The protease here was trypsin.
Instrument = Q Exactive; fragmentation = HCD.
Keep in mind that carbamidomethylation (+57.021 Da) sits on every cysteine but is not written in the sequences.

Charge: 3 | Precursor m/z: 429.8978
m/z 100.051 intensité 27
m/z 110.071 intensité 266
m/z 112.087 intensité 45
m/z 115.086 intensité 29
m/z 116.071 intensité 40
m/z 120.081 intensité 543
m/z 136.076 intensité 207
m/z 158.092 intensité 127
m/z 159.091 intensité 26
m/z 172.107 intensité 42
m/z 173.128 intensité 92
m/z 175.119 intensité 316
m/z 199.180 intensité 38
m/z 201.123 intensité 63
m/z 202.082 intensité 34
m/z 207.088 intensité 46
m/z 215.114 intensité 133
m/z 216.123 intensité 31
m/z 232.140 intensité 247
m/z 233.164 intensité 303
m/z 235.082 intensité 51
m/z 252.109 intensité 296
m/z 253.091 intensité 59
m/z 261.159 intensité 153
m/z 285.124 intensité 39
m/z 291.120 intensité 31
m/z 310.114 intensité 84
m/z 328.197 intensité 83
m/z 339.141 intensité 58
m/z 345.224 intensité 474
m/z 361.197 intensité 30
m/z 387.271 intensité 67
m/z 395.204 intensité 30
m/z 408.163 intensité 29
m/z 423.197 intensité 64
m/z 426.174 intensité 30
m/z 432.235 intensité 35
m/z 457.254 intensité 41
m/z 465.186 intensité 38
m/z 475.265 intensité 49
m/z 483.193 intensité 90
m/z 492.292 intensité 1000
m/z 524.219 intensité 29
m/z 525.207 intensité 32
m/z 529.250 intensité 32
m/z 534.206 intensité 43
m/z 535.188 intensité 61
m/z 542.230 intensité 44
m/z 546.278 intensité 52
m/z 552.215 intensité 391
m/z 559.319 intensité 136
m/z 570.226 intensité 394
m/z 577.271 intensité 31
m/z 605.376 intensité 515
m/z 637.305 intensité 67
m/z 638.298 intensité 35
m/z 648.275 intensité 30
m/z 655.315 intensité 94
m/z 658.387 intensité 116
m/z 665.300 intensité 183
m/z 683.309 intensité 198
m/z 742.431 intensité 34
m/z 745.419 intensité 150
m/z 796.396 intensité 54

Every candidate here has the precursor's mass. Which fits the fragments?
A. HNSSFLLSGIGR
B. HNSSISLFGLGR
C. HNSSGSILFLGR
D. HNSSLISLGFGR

HNSSGSILFLGR, labeled C. The b and y ions that match come to 6 for A, 6 for B, 12 for C and 5 for D.

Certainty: almost certain, 99%
Peak assignments: 175.119 y1, 232.140 y2, 345.224 y3, 492.292 y4, 605.376 y5, 252.109 b2, 339.141 b3, 426.174 b4, 483.193 b5, 570.226 b6, 683.309 b7, 796.396 b8, 158.092 y1-NH3, 215.114 y2-NH3, 328.197 y3-NH3, 475.265 y4-NH3, 235.082 b2-NH3, 408.163 b4-H2O, 465.186 b5-H2O, 552.215 b6-H2O, 665.300 b7-H2O, 542.230 a6, 655.315 a7, 173.128 internal-SI-CO, 201.123 internal-SI, 202.082 internal-NS, 233.164 internal-LF-CO, 261.159 internal-LF, 110.071 immonium H, 112.087 immonium R-NH3, 120.081 immonium F